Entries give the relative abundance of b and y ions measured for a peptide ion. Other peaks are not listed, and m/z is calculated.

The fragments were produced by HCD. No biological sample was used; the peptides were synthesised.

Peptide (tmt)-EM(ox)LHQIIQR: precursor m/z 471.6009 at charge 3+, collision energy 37
175.119[0.47] y1
303.178[0.20] y2
359.213[0.34] b1
378.699[0.15] b4 2+
397.735[0.16] y6 2+
416.262[0.52] y3
442.729[0.25] b5 2+
499.271[0.04] b6 2+
506.248[0.45] b2
529.346[0.82] y4
619.332[0.29] b3
657.404[1.00] y5
756.391[0.09] b4
794.463[0.14] y6
907.547[0.02] y7

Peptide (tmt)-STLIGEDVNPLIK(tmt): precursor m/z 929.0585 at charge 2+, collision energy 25
317.202[0.16] b1
376.276[1.00] y1
418.250[0.16] b2
489.360[0.26] y2
531.334[0.53] b3
644.418[0.84] b4
699.497[0.68] y4
701.440[0.11] b5
813.540[0.32] y5
830.482[0.32] b6
912.608[0.58] y6
945.509[0.74] b7
1027.635[0.26] y7
1044.578[0.32] b8
1156.677[0.11] y8
1158.620[0.58] b9
1213.699[0.79] y9
1326.783[0.32] y10
1368.757[0.21] b11
1481.841[0.47] b12
1540.915[0.11] y12

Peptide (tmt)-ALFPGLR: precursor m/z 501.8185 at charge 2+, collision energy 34
175.119[1.00] y1
288.203[0.02] y2
301.207[0.30] b1
345.224[0.01] y3
414.291[0.40] b2
442.277[0.19] y4
561.360[0.85] b3
589.346[0.15] y5
658.413[0.02] b4
702.430[0.19] y6
715.434[0.50] b5
828.518[0.19] b6

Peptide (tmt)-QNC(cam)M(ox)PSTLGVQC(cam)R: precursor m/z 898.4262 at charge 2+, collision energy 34
175.119[0.45] y1
335.150[0.16] y2
358.229[1.00] b1
463.208[0.23] y3
472.272[0.41] b2
562.277[0.07] y4
619.298[0.27] y5
632.302[0.52] b3
732.382[0.20] y6
779.338[0.25] b4
833.430[0.11] y7
920.462[0.07] y8
963.423[0.02] b6
1017.515[0.64] y9
1064.470[0.05] b7
1164.550[0.02] y10
1177.554[0.02] b8
1234.576[0.05] b9
1333.644[0.02] b10
1438.624[0.02] y12

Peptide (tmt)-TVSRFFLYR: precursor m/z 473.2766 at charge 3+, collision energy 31
175.119[1.00] y1
331.218[0.18] b1
337.213[0.46] b4 2+
338.182[0.21] y2
410.748[0.14] b5 2+
430.286[0.45] b2
451.266[0.55] y3
484.282[0.41] b6 2+
517.318[0.21] b3
540.824[0.91] b7 2+
544.306[0.18] y8 2+
598.335[0.74] y4
622.355[0.75] b8 2+
745.403[0.76] y5
967.556[0.06] b6

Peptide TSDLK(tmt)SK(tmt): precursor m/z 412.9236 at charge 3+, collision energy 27
189.087[0.15] b2
304.114[0.15] b3
376.276[0.11] y1
387.732[0.03] b5 2+
410.786[0.63] y3 2+
417.198[0.01] b4
463.308[0.51] y2
467.328[0.42] y4 2+
524.842[1.00] y5 2+
568.358[0.39] y6 2+

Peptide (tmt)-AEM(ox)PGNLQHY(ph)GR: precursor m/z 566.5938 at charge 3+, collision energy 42
175.119[0.16] y1
232.140[0.18] y2
301.207[0.21] b1
306.618[0.34] y4 2+
427.189[0.04] y6 2+
430.250[1.00] b2
475.170[0.51] y3
484.211[0.02] y7 2+
561.248[0.06] y9 2+
577.285[0.72] b3
612.229[0.80] y4
731.360[0.05] b5
740.288[0.01] y5
845.402[0.10] b6
853.372[0.11] y6
958.487[0.01] b7
967.415[0.04] y7
1024.436[0.03] y8
1121.489[0.03] y9

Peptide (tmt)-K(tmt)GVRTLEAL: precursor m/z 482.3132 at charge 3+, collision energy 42
132.102[1.00] y1
203.139[0.33] y2
294.218[0.08] b1 2+
322.728[0.13] b2 2+
372.263[0.36] b3 2+
450.313[0.08] b4 2+
500.837[0.07] b5 2+
557.379[0.13] b6 2+
621.900[0.36] b7 2+
657.419[0.03] b8 2+
702.414[0.02] y6
743.518[0.03] b3
858.504[0.10] y8

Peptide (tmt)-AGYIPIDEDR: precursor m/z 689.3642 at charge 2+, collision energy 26
175.119[0.91] y1
290.146[0.64] y2
301.207[0.25] b1
358.229[0.08] b2
419.188[0.95] y3
521.292[0.41] b3
534.215[0.05] y4
634.376[1.00] b4
647.299[0.01] y5
731.429[0.03] b5
744.352[0.42] y6
844.513[0.14] b6
857.436[0.10] y7
959.540[0.69] b7
1020.500[0.06] y8
1077.521[0.25] y9
1088.583[0.32] b8
1203.609[0.47] b9

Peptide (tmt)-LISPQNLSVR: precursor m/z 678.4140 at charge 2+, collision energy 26
175.119[0.56] y1
274.187[0.04] y2
343.254[1.00] b1
361.219[0.05] y3
450.749[0.01] y8 2+
456.338[0.73] b2
474.303[0.04] y4
543.370[0.47] b3
588.346[0.04] y5
716.405[0.02] y6
768.482[0.12] b5
813.458[0.37] y7
882.525[0.15] b6
900.490[0.67] y8
995.609[0.15] b7
1013.574[0.78] y9
1082.641[0.14] b8
1181.709[0.16] b9

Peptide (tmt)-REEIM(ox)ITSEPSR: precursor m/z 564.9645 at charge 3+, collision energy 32
175.119[0.33] y1
322.682[0.50] b3 2+
359.204[1.00] y3
452.742[0.33] b5 2+
575.278[0.50] y5
667.845[0.67] b9 2+
676.326[0.67] y6
789.410[0.33] y7

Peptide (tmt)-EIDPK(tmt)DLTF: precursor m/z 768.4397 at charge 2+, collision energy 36
166.086[0.03] y1
267.134[0.01] y2
359.213[0.24] b1
472.297[0.10] b2
521.321[0.05] b5 2+
578.834[0.51] b6 2+
587.324[1.00] b3
589.337[0.02] y8 2+
635.376[0.09] b7 2+
685.900[0.08] b8 2+
852.503[0.03] y5
949.556[0.59] y6
1064.583[0.04] y7
1177.667[0.05] y8

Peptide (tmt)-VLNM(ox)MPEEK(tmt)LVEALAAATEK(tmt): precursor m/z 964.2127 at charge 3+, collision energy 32
329.239[0.75] b1
376.276[1.00] y1
442.323[0.50] b2
505.318[0.33] y2
556.366[0.25] b3
606.366[0.75] y3
677.403[0.83] y4
703.401[0.17] b4
748.440[1.00] y5
773.922[0.25] b9 2+
819.477[1.00] y6
830.464[0.75] b10 2+
834.442[0.42] b5
851.529[0.42] y12 2+
879.999[0.67] b11 2+
916.051[0.33] y13 2+
932.561[0.75] y7
944.520[0.83] b12 2+
980.038[0.75] b13 2+
1003.599[0.58] y8
1029.098[0.83] y15 2+
1036.580[0.50] b14 2+
1060.537[0.17] b7
1072.099[0.42] b15 2+
1094.619[0.33] y16 2+
1107.618[0.33] b16 2+
1132.641[0.50] y9
1143.136[0.25] b17 2+
1193.660[0.25] b18 2+
1225.158[0.25] y18 2+
1231.710[0.25] y10

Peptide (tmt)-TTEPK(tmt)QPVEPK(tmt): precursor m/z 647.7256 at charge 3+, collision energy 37
331.218[0.12] b1
376.276[0.12] y1
432.266[0.10] b2
473.328[1.00] y2
508.313[0.29] b5 2+
561.308[0.40] b3
572.342[0.77] b6 2+
602.371[0.19] y3
620.869[0.07] b7 2+
670.403[0.25] b8 2+
690.934[0.53] y8 2+
701.440[0.06] y4
734.924[0.39] b9 2+
755.456[0.04] y9 2+
798.492[0.58] y5
805.980[0.10] y10 2+
926.551[0.05] y6
1015.619[0.05] b5
1143.677[0.07] b6
1468.841[0.07] b9